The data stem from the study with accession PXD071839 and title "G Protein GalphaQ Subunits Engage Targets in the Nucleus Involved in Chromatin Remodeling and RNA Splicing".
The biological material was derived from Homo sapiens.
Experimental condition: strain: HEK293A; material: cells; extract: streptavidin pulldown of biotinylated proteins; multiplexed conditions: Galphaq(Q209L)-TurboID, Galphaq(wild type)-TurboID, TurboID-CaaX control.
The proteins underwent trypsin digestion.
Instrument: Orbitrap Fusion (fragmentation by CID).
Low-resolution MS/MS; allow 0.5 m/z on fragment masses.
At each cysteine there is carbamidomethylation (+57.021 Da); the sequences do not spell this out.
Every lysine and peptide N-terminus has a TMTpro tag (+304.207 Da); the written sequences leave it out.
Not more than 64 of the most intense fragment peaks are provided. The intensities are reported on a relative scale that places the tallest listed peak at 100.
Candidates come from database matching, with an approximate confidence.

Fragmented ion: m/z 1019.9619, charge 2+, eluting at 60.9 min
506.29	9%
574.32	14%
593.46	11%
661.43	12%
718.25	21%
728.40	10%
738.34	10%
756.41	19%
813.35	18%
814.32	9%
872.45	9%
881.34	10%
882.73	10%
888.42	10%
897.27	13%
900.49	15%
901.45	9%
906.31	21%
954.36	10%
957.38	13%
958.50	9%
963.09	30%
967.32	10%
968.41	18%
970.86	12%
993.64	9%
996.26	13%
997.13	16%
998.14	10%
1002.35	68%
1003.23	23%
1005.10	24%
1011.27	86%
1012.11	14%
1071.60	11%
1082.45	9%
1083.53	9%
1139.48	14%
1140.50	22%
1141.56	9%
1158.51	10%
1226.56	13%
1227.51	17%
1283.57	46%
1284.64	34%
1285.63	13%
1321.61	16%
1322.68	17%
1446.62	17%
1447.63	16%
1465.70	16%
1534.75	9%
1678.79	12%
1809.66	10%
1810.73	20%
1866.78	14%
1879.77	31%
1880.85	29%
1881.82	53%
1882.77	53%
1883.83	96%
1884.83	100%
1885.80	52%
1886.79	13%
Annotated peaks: 1011.27 parent-H2O^2+ | 1283.57 y17 | 1284.64 y17 13C | 1140.50 b11-H2O | 718.25 y10 | 756.41 b5 | 968.41 y12 | 813.35 b6 | 1446.62 y18 | 1465.70 b14 | 1321.61 b12 | 900.49 b7 | 1139.48 y15 | 574.32 y8 | 1226.56 y16 | 957.38 b8 | 661.43 y9 | 1071.60 b10 | 593.46 b4 | 1158.51 b11 | 728.40 a5 | 881.34 y11 | 738.34 b5-H2O | 1082.45 y14 | 958.50 b8 13C | 814.32 b6 13C | 872.45 a7 | 506.29 b3 | 901.45 b7 13C | 1141.56 b11-H2O 13C
Interpretation: GGSSYGSGGGSYGSGGGGGGGR, probability 0.99
Molecular formula: C75[13C]7H124N26[15N]2O33
Calculated monoisotopic mass: 2037.9061 Da
Intensity explained: 38%
Cleavages seen: 11 of 21
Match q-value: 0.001
Protein: Keratin, type II cytoskeletal 1 (KRT1, P04264)
Protein's organism: Homo sapiens
Precursor neutral mass: 2037.909 Da
Termini: one end was not made by the enzyme
Order not fixed by the main ion series: G1-S3, G15-R22